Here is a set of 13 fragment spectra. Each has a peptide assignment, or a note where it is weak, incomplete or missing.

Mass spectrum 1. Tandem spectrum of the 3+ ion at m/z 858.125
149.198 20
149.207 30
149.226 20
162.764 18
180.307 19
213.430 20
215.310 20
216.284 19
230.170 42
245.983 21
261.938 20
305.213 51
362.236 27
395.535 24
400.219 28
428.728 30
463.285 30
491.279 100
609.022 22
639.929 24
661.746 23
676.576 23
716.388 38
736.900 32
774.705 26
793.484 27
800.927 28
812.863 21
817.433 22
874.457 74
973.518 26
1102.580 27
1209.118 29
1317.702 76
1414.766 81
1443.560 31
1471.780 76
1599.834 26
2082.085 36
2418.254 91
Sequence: (tmtpro)-GEPGATGVQGPP(ox)GPAGEEGK(tmtpro)R, 0.65
Annotated peaks:
  793.484 y4
  1317.702 y10
  1414.766 y11
  1471.780 y12
  1599.834 y13
  2082.085 y19
  362.236 b1
  491.279 b2
  716.388 b5
  817.433 b6
  874.457 b7
  973.518 b8
  463.285 a2
  305.213 tag ion

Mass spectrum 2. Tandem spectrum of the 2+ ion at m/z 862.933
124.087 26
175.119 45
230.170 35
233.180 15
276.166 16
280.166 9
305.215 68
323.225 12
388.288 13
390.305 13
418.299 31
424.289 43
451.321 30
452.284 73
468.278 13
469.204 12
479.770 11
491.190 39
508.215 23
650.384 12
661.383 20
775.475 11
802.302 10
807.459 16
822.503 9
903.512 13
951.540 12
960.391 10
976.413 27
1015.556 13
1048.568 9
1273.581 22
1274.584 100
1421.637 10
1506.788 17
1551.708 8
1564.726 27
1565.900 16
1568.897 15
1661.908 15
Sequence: (tmtpro)-FPTVPGAQDW(diox)DR, 0.90
Backbone bonds with an ion: 5 of 11
Protein: Extended synaptotagmin-1 (Esyt1, Q3U7R1)
Annotated peaks:
  175.119 y1
  508.215 y3
  976.413 y8
  1273.581 y11
  452.284 b1
  650.384 b3
  491.190 y3-NH3
  424.289 a1
  469.204 int(PGAQD)
  305.215 tag ion

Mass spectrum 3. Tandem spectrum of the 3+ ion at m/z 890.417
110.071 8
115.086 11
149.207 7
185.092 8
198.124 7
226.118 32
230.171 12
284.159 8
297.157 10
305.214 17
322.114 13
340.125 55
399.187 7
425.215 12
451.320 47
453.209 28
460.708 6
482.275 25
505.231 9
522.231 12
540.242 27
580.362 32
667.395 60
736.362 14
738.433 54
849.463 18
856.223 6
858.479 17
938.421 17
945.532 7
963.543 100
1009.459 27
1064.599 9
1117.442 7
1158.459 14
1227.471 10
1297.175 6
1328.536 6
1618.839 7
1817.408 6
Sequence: DSHISPVSDAC[+45.9877]STGTTTPQASEK[+304.2071], 0.90
Protein: Nascent polypeptide-associated complex subunit alpha, muscle-specific form (Naca, P70670)
Annotated peaks:
  451.320 y1
  580.362 y2
  667.395 y3
  738.433 y4
  963.543 y6
  482.275 y6++
  1064.599 y7
  340.125 b3
  453.209 b4
  540.242 b5
  736.362 b7
  938.421 b9
  1009.459 b10
  505.231 b10++
  1158.459 b11
  849.463 y5-NH3
  945.532 y6-H2O
  322.114 b3-H2O
  522.231 b5-H2O
  460.708 b9-H2O++
  1227.471 b12-H2O
  1328.536 b13-H2O
  425.215 a4
  185.092 int(SP)
  198.124 int(PQ-CO)
  226.118 int(PQ)
  284.159 int(SPV)
  297.157 int(PQA)
  399.187 int(PVSD)
  110.071 imm H
  305.214 tag ion

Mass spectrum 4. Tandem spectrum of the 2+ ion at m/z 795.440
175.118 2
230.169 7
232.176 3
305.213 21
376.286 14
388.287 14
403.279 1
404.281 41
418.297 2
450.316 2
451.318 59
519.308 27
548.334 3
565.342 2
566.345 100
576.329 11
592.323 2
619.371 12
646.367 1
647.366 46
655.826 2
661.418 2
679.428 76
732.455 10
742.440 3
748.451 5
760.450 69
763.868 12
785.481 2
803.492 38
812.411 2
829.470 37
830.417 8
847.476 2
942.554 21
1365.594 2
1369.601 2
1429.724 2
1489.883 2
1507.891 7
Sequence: [+304.2071]-VDGALC[+47.9847]LDK[+304.2071], 0.40
Annotated peaks:
  451.318 y1
  566.345 y2
  679.428 y3
  830.417 y4
  404.281 b1
  519.308 b2
  576.329 b3
  647.366 b4
  760.450 b5
  661.418 y3-H2O
  812.411 y4-H2O
  742.440 b5-H2O
  376.286 a1
  548.334 a3
  619.371 a4
  732.455 a5
  305.213 tag ion

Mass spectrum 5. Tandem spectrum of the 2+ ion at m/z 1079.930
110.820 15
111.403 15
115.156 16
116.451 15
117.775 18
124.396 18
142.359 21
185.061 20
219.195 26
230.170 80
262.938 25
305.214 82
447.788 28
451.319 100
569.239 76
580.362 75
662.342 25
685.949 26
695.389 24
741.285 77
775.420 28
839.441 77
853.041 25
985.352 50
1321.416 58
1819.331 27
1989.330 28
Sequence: [+304.2071]-C[+45.9877]DGDEDC[+45.9877]ADGSDEK[+304.2071], 0.90
Protein: Very low-density lipoprotein receptor (Vldlr, P98156)
Annotated peaks:
  451.319 y1
  580.362 y2
  695.389 y3
  839.441 y5
  569.239 b2
  741.285 b4
  985.352 b6
  305.214 tag ion

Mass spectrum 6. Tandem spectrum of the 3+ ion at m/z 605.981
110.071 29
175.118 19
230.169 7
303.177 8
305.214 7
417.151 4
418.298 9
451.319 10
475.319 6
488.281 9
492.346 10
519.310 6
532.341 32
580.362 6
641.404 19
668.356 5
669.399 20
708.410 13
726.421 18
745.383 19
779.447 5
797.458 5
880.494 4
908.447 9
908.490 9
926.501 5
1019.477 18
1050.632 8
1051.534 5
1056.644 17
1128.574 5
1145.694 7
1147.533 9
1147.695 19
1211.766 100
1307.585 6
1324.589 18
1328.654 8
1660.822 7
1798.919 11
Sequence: (tmtpro)-IGGHGAE(-h2o)YGAEALER, 0.90
Backbone bonds with an ion: 11 of 14
Annotated peaks:
  175.118 y1
  488.281 y4
  745.383 y7
  908.447 y8
  1019.477 y9
  1147.533 y11
  418.298 b1
  475.319 b2
  532.341 b3
  669.399 b4
  726.421 b5
  797.458 b6
  908.490 b7
  1128.574 b9
  1328.654 b11
  1324.589 y13-NH3
  708.410 b5-H2O
  779.447 b6-H2O
  641.404 a4
  880.494 a7
  110.071 imm H
  305.214 tag ion

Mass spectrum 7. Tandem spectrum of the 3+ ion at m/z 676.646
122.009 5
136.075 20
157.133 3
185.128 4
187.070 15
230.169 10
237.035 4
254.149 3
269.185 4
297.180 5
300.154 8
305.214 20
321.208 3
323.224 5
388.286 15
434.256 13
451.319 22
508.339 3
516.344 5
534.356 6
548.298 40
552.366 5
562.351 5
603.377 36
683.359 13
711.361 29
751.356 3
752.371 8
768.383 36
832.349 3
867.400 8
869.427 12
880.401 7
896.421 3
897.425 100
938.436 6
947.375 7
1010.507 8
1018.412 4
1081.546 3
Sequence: [+304.2071]-ENYGELADC[+45.9877]C[+45.9877]T[-18.0106]K[+304.2071], 0.40
Annotated peaks:
  451.319 y1
  534.356 y2
  832.349 y4
  947.375 y5
  1018.412 y6
  434.256 b1
  548.298 b2
  711.361 b3
  768.383 b4
  897.425 b5
  1010.507 b6
  1081.546 b7
  516.344 y2-H2O
  751.356 b4-NH3
  880.401 b5-NH3
  869.427 a5
  157.133 int(LA-CO)
  185.128 int(LA)
  187.070 int(GE)
  300.154 int(GEL)
  136.075 imm Y
  305.214 tag ion

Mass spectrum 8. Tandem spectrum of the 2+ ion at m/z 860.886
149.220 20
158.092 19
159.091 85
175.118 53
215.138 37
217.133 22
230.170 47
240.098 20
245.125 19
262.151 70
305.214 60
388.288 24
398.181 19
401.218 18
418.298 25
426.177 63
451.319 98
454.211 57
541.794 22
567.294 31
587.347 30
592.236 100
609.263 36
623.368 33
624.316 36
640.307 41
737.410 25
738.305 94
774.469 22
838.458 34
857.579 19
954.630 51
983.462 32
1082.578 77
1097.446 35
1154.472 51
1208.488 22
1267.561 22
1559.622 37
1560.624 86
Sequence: [+304.2071]-C[+45.9877]LGPFDEW[+31.9898]ESR, 0.40
Annotated peaks:
  175.118 y1
  262.151 y2
  609.263 y4
  738.305 y5
  1097.446 y8
  1154.472 y9
  1267.561 y10
  454.211 b1
  567.294 b2
  624.316 b3
  983.462 b6
  158.092 y1-NH3
  245.125 y2-NH3
  592.236 y4-NH3
  159.091 imm W
  305.214 tag ion

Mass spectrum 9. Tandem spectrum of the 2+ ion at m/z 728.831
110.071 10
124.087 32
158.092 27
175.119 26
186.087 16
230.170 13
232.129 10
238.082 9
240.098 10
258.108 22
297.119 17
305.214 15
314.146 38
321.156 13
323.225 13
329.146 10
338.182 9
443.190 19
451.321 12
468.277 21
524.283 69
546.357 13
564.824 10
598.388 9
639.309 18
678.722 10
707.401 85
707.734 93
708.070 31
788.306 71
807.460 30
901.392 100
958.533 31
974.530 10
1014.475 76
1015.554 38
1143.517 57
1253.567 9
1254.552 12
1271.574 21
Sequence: NAQEILC[+45.9877]DSVYR, 0.90
Protein: Nebulin (Neb, A0A571BF58)
Annotated peaks:
  175.119 y1
  338.182 y2
  524.283 y4
  639.309 y5
  788.306 y6
  901.392 y7
  1014.475 y8
  1143.517 y9
  1271.574 y10
  186.087 b2
  314.146 b3
  443.190 b4
  321.156 y2-NH3
  1253.567 y10-H2O
  1254.552 y10-NH3
  297.119 b3-NH3
  158.092 a2
  240.098 int(QE-H2O)
  258.108 int(QE)
  329.146 int(AQE)

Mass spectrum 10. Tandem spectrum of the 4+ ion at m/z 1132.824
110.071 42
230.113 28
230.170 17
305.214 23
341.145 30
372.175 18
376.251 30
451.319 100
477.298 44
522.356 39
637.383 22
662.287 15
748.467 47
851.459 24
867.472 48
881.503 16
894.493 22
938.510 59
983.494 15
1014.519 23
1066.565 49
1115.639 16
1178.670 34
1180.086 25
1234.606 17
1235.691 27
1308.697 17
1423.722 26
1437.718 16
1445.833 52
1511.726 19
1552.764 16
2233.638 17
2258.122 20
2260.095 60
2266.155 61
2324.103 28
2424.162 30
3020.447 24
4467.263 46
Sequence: unassigned

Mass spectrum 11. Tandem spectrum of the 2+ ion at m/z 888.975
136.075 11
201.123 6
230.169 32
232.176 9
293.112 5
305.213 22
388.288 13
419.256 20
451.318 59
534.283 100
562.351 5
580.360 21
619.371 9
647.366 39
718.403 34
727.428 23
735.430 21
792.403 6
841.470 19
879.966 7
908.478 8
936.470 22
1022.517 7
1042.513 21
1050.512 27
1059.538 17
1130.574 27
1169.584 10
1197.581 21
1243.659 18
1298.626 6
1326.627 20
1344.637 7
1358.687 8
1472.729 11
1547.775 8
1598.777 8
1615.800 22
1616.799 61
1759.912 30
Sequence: (tmtpro)-NDIAW(diox)NFEK(tmtpro), 0.90
Backbone bonds with an ion: 8 of 8
Protein: Glutathione peroxidase 1 (Gpx1, P11352)
Annotated peaks:
  451.318 y1
  580.360 y2
  727.428 y3
  841.470 y4
  1059.538 y5
  1130.574 y6
  1243.659 y7
  1358.687 y8
  419.256 b1
  534.283 b2
  647.366 b3
  718.403 b4
  936.470 b5
  1050.512 b6
  1197.581 b7
  1326.627 b8
  562.351 y2-H2O
  1042.513 y5-NH3
  619.371 a3
  908.478 a5
  1022.517 a6
  1169.584 a7
  1298.626 a8
  879.966 parent-H2O++
  305.213 tag ion

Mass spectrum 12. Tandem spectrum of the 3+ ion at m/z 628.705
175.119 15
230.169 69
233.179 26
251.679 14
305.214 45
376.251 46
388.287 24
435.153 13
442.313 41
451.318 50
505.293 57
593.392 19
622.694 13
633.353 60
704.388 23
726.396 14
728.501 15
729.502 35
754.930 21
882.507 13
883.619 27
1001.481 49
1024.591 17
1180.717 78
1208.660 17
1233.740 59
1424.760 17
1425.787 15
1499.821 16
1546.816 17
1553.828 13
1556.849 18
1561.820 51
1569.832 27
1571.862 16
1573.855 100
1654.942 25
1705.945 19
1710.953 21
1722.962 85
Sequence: (tmtpro)-AEQAE(-h2o)ADK(tmtpro)K(tmtpro), 0.45 / (tmtpro)-AEQAEAD(-h2o)K(tmtpro)K(tmtpro), 0.45
Too few site-determining ions to place the modification firmly.
Annotated peaks, taking the likeliest candidate:
  451.318 y1
  883.619 y2
  442.313 y2++
  1180.717 y5
  754.930 y8++
  376.251 b1
  505.293 b2
  633.353 b3
  704.388 b4
  1001.481 b7
  1233.740 y6-H2O
  622.694 parent-H2O+++
  305.214 tag ion

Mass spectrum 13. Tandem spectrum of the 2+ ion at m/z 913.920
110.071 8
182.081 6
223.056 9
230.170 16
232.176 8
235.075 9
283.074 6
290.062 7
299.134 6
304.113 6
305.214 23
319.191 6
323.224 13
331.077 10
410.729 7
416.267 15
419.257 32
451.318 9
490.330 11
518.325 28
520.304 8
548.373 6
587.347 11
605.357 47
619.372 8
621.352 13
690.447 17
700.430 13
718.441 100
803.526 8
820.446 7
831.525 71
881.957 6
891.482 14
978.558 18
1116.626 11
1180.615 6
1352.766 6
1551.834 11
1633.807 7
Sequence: [+304.2071]-NVSLIM[+15.9949]SDTGGTC[+45.9877]Y, 0.90
Protein: Immunoglobulin heavy constant mu (Ighm, P01872)
Annotated peaks:
  182.081 y1
  331.077 y2
  419.257 b1
  518.325 b2
  605.357 b3
  718.441 b4
  831.525 b5
  978.558 b6
  1180.615 b8
  587.347 b3-H2O
  700.430 b4-H2O
  1116.626 b8-CH4SO
  490.330 a2
  690.447 a4
  803.526 a5
  235.075 int(M[+15.9949]S)
  304.113 int(SDT)
  305.214 tag ion

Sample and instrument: The sample under study is from Mus musculus. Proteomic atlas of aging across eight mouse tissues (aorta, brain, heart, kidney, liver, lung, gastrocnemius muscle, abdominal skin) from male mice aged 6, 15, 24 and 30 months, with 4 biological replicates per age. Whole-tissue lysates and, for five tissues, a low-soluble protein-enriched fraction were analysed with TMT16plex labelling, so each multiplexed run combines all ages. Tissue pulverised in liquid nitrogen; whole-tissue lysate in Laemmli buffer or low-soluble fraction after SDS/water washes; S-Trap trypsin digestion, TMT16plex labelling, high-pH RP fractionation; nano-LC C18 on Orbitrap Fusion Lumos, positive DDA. Enzymatic digestion was performed using trypsin. Spectra were acquired on Orbitrap Fusion Lumos.